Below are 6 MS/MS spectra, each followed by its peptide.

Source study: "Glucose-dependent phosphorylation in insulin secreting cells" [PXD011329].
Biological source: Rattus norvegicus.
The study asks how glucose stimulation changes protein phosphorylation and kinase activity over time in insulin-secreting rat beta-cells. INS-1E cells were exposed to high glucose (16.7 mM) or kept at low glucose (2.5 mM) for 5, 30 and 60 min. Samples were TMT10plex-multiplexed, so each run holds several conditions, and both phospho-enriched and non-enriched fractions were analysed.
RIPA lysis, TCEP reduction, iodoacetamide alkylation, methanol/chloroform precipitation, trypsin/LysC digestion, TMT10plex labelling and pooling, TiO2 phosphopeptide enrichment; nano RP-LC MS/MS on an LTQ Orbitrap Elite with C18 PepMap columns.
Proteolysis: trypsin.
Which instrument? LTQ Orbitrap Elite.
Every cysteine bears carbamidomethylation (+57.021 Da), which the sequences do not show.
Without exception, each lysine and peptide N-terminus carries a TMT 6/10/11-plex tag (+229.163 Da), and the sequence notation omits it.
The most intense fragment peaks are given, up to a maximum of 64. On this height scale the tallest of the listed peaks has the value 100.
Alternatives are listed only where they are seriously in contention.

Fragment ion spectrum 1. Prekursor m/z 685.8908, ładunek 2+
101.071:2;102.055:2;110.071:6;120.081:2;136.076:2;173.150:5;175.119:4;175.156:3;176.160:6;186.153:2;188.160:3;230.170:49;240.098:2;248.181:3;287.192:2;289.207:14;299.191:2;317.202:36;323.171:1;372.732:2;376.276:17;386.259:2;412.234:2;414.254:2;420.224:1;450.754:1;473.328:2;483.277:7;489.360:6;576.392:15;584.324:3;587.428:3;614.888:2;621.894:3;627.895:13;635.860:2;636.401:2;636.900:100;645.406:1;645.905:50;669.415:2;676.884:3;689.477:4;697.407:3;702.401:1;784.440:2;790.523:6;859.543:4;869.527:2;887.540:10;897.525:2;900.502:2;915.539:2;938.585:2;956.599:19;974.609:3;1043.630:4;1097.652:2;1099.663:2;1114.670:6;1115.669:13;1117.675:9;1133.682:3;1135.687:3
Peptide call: SPS[Phospho]TISLK (confidence 0.98)
Mass error: +3.4 ppm
Ion assignments:
101.071:2 = ?;102.055:2 = ?;110.071:6 = ?;120.081:2 = ?;136.076:2 = ?;173.150:5 = ?;175.119:4 = ?;175.156:3 = ?;176.160:6 = ?;186.153:2 = ?;188.160:3 = ?;230.170:49 = cleaved tag;240.098:2 = ?;248.181:3 = ?;287.192:2 = ?;289.207:14 = a1;299.191:2 = ?;317.202:36 = b1;323.171:1 = ?;372.732:2 = ?;376.276:17 = y1;386.259:2 = a2;412.234:2 = ?;414.254:2 = b2;420.224:1 = ?;450.754:1 = ?;473.328:2 = ?;483.277:7 = b3-H3PO4;489.360:6 = y2;576.392:15 = y3;584.324:3 = b4-H3PO4;587.428:3 = ?;614.888:2 = ?;621.894:3 = ?;627.895:13 = ?;635.860:2 = ?;636.401:2 = ?;636.900:100 = parent-H3PO4++;645.406:1 = ?;645.905:50 = ?;669.415:2 = ?;676.884:3 = parent-H2O++;689.477:4 = y4;697.407:3 = b5-H3PO4;702.401:1 = ?;784.440:2 = b6-H3PO4;790.523:6 = y5;859.543:4 = y6-H3PO4;869.527:2 = ?;887.540:10 = ?;897.525:2 = b7-H3PO4;900.502:2 = ?;915.539:2 = ?;938.585:2 = ?;956.599:19 = y7-H3PO4;974.609:3 = ?;1043.630:4 = ?;1097.652:2 = ?;1099.663:2 = ?;1114.670:6 = ?;1115.669:13 = ?;1117.675:9 = ?;1133.682:3 = ?;1135.687:3 = ?

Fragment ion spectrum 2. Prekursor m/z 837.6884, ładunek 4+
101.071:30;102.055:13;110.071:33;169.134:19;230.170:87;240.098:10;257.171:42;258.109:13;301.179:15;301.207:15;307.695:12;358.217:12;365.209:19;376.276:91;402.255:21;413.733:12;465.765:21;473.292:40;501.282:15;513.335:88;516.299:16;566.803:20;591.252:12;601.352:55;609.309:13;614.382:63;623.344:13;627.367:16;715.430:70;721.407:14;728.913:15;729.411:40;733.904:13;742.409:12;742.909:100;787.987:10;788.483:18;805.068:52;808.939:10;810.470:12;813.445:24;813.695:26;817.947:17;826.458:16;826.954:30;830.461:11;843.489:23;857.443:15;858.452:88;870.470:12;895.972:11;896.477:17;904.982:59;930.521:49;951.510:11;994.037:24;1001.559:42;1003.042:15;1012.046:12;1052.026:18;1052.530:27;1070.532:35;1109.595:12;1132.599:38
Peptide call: ATAQQEPDGKPASS[Phospho]PVIMASQTTHK (confidence 0.95); ATAQQEPDGKPAS[Phospho]SPVIMASQTTHK (confidence 0.05)
Mass error: +1.3 ppm
Ion assignments under the best match:
101.071:30 = imm Q;102.055:13 = imm E;110.071:33 = imm H;169.134:19 = ?;230.170:87 = cleaved tag;240.098:10 = int QE-H2O;257.171:42 = y2++;258.109:13 = int QE;301.179:15 = ?;301.207:15 = b1;307.695:12 = y3++;358.217:12 = y4++;365.209:19 = ?;376.276:91 = y1;402.255:21 = b2;413.733:12 = y5-NH3++;465.765:21 = y6++;473.292:40 = b3;501.282:15 = y7++;513.335:88 = y2;516.299:16 = ?;566.803:20 = y8++;591.252:12 = ?;601.352:55 = b4;609.309:13 = ?;614.382:63 = y3;623.344:13 = y9++;627.367:16 = int PDGK;715.430:70 = y4;721.407:14 = y11++;728.913:15 = ?;729.411:40 = b5;733.904:13 = b10-H2O++;742.409:12 = ?;742.909:100 = b10++;787.987:10 = ?;788.483:18 = ?;805.068:52 = ?;808.939:10 = ?;810.470:12 = ?;813.445:24 = ?;813.695:26 = ?;817.947:17 = b12-H2O++;826.458:16 = y5-NH3;826.954:30 = b12++;830.461:11 = a6;843.489:23 = y5;857.443:15 = ?;858.452:88 = b6;870.470:12 = b13++;895.972:11 = ?;896.477:17 = ?;904.982:59 = b14-H3PO4++;930.521:49 = y6;951.510:11 = ?;994.037:24 = ?;1001.559:42 = y7;1003.042:15 = b16-H3PO4++;1012.046:12 = ?;1052.026:18 = b16++;1052.530:27 = b8-H2O;1070.532:35 = b8;1109.595:12 = ?;1132.599:38 = y8

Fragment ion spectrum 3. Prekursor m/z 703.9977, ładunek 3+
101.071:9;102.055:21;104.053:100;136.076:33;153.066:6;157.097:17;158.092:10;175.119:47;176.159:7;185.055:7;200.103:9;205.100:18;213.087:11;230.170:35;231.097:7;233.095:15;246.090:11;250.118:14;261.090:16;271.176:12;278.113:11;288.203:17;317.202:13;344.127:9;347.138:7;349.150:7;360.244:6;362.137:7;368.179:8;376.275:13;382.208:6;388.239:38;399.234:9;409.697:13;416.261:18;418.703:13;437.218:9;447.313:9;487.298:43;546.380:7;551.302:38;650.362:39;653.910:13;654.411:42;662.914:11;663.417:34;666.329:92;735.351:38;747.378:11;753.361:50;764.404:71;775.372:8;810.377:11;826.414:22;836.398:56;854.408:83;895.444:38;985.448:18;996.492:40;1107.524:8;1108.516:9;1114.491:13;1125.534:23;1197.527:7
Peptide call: SAYDSTMETMNYAQIR (confidence 0.99)
Mass error: +0.1 ppm
Ion assignments:
101.071:9 = imm Q;102.055:21 = imm E;104.053:100 = imm M;136.076:33 = imm Y;153.066:6 = ?;157.097:17 = ?;158.092:10 = y1-NH3;175.119:47 = y1;176.159:7 = ?;185.055:7 = ?;200.103:9 = int AQ;205.100:18 = int TM-CO;213.087:11 = int ET-H2O;230.170:35 = cleaved tag;231.097:7 = int ET;233.095:15 = int TM;246.090:11 = int MN;250.118:14 = int NY-CO;261.090:16 = int ME;271.176:12 = y2-NH3;278.113:11 = int NY;288.203:17 = y2;317.202:13 = b1;344.127:9 = int TME-H2O;347.138:7 = int TMN;349.150:7 = int NYA;360.244:6 = a2;362.137:7 = int TME;368.179:8 = ?;376.275:13 = ?;382.208:6 = ?;388.239:38 = b2;399.234:9 = y3-NH3;409.697:13 = ?;416.261:18 = y3;418.703:13 = ?;437.218:9 = ?;447.313:9 = ?;487.298:43 = y4;546.380:7 = ?;551.302:38 = b3;650.362:39 = y5;653.910:13 = ?;654.411:42 = ?;662.914:11 = ?;663.417:34 = ?;666.329:92 = b4;735.351:38 = b5-H2O;747.378:11 = y6-NH3;753.361:50 = b5;764.404:71 = y6;775.372:8 = ?;810.377:11 = ?;826.414:22 = a6;836.398:56 = b6-H2O;854.408:83 = b6;895.444:38 = y7;985.448:18 = b7;996.492:40 = y8;1107.524:8 = y9-H2O;1108.516:9 = y9-NH3;1114.491:13 = b8;1125.534:23 = y9;1197.527:7 = b9-H2O

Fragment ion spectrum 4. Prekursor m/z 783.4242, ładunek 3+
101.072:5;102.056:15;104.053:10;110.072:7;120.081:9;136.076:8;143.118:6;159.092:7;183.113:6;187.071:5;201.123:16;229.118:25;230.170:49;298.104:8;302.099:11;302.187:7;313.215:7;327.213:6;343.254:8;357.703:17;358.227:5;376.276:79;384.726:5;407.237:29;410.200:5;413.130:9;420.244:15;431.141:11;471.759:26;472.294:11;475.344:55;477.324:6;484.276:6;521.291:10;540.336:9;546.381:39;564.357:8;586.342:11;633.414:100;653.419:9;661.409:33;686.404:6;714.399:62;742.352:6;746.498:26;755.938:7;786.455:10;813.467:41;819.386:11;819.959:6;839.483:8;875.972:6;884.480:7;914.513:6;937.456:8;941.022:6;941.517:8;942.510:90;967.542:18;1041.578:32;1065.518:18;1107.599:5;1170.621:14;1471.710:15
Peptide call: IENQVEVEADDMISAVK (confidence 0.99)
Mass error: +6.8 ppm
Ion assignments:
101.072:5 = imm Q;102.056:15 = imm E;104.053:10 = imm M;110.072:7 = ?;120.081:9 = ?;136.076:8 = ?;143.118:6 = ?;159.092:7 = ?;183.113:6 = int IS-H2O;187.071:5 = int AD;201.123:16 = int IS;229.118:25 = int VE;230.170:49 = cleaved tag;298.104:8 = ?;302.099:11 = int ADD;302.187:7 = ?;313.215:7 = ?;327.213:6 = ?;343.254:8 = b1;357.703:17 = ?;358.227:5 = ?;376.276:79 = y1;384.726:5 = ?;407.237:29 = ?;410.200:5 = ?;413.130:9 = ?;420.244:15 = ?;431.141:11 = int EADD;471.759:26 = ?;472.294:11 = b2;475.344:55 = y2;477.324:6 = ?;484.276:6 = ?;521.291:10 = ?;540.336:9 = ?;546.381:39 = y3;564.357:8 = ?;586.342:11 = b3;633.414:100 = y4;653.419:9 = ?;661.409:33 = ?;686.404:6 = a4;714.399:62 = b4;742.352:6 = ?;746.498:26 = y5;755.938:7 = ?;786.455:10 = ?;813.467:41 = b5;819.386:11 = ?;819.959:6 = ?;839.483:8 = ?;875.972:6 = ?;884.480:7 = ?;914.513:6 = a6;937.456:8 = ?;941.022:6 = ?;941.517:8 = ?;942.510:90 = b6;967.542:18 = ?;1041.578:32 = b7;1065.518:18 = ?;1107.599:5 = y8;1170.621:14 = b8;1471.710:15 = b11

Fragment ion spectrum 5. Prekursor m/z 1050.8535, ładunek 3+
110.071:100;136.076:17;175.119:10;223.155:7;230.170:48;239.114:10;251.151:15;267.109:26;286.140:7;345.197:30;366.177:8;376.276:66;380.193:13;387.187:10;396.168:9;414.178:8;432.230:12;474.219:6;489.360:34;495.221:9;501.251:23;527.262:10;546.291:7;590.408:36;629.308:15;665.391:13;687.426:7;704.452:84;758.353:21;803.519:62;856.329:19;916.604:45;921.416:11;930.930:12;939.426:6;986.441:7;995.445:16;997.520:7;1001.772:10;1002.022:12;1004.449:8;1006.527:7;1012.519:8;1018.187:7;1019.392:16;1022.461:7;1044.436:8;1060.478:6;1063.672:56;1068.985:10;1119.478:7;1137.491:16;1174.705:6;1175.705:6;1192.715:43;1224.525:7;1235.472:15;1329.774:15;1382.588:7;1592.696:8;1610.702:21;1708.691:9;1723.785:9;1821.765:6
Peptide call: DSS[Phospho]QEYTDSTGIDLHEFLVNTLK (confidence 0.98)
Mass error: +5.6 ppm
Ion assignments:
110.071:100 = imm H;136.076:17 = imm Y;175.119:10 = ?;223.155:7 = int LH-CO;230.170:48 = cleaved tag;239.114:10 = int HE-CO;251.151:15 = int LH;267.109:26 = int HE;286.140:7 = int GID;345.197:30 = b1;366.177:8 = int DLH;376.276:66 = y1;380.193:13 = int LHE;387.187:10 = int TGID;396.168:9 = int HEF-H2O;414.178:8 = int HEF;432.230:12 = b2;474.219:6 = ?;489.360:34 = y2;495.221:9 = int DLHE;501.251:23 = b3-H3PO4;527.262:10 = int LHEF;546.291:7 = ?;590.408:36 = y3;629.308:15 = b4-H3PO4;665.391:13 = y9++;687.426:7 = y4-NH3;704.452:84 = y4;758.353:21 = b5-H3PO4;803.519:62 = y5;856.329:19 = b5;916.604:45 = y6;921.416:11 = b6-H3PO4;930.930:12 = b15-H3PO4++;939.426:6 = ?;986.441:7 = ?;995.445:16 = b16-H3PO4++;997.520:7 = ?;1001.772:10 = ?;1002.022:12 = ?;1004.449:8 = ?;1006.527:7 = ?;1012.519:8 = ?;1018.187:7 = parent-H3PO4+++;1019.392:16 = b6;1022.461:7 = b7-H3PO4;1044.436:8 = b16++;1060.478:6 = ?;1063.672:56 = y7;1068.985:10 = b17-H3PO4++;1119.478:7 = ?;1137.491:16 = b8-H3PO4;1174.705:6 = y8-H2O;1175.705:6 = y8-H2O isotope;1192.715:43 = y8;1224.525:7 = b9-H3PO4;1235.472:15 = b8;1329.774:15 = y9;1382.588:7 = b11-H3PO4;1592.696:8 = ?;1610.702:21 = b13-H3PO4;1708.691:9 = b13;1723.785:9 = b14-H3PO4;1821.765:6 = b14

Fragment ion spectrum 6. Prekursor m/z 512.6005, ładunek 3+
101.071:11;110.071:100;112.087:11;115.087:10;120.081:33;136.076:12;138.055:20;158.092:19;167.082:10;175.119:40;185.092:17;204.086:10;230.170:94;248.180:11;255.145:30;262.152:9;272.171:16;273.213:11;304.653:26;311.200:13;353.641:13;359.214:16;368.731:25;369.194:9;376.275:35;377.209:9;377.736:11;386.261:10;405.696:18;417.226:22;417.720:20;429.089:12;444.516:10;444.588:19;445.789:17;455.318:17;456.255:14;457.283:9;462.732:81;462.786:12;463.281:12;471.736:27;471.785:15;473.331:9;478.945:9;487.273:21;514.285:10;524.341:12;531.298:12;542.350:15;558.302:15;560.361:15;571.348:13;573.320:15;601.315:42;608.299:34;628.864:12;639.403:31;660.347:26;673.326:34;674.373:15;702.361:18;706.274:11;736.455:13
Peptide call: EQNTPPKS[Phospho]P (confidence 0.99)
Mass error: -0.1 ppm
Ion assignments:
101.071:11 = imm Q;110.071:100 = ?;112.087:11 = ?;115.087:10 = ?;120.081:33 = ?;136.076:12 = ?;138.055:20 = ?;158.092:19 = ?;167.082:10 = ?;175.119:40 = ?;185.092:17 = y2-H3PO4;204.086:10 = ?;230.170:94 = cleaved tag;248.180:11 = ?;255.145:30 = ?;262.152:9 = ?;272.171:16 = ?;273.213:11 = ?;304.653:26 = ?;311.200:13 = ?;353.641:13 = ?;359.214:16 = b1;368.731:25 = y5-H3PO4++;369.194:9 = y4++;376.275:35 = ?;377.209:9 = ?;377.736:11 = ?;386.261:10 = ?;405.696:18 = ?;417.226:22 = ?;417.720:20 = y5++;429.089:12 = ?;444.516:10 = ?;444.588:19 = ?;445.789:17 = ?;455.318:17 = ?;456.255:14 = ?;457.283:9 = ?;462.732:81 = ?;462.786:12 = ?;463.281:12 = ?;471.736:27 = ?;471.785:15 = ?;473.331:9 = ?;478.945:9 = ?;487.273:21 = b2;514.285:10 = ?;524.341:12 = ?;531.298:12 = ?;542.350:15 = y3-H3PO4;558.302:15 = ?;560.361:15 = ?;571.348:13 = ?;573.320:15 = a3;601.315:42 = b3;608.299:34 = ?;628.864:12 = ?;639.403:31 = y4-H3PO4;660.347:26 = ?;673.326:34 = ?;674.373:15 = ?;702.361:18 = b4;706.274:11 = ?;736.455:13 = y5-H3PO4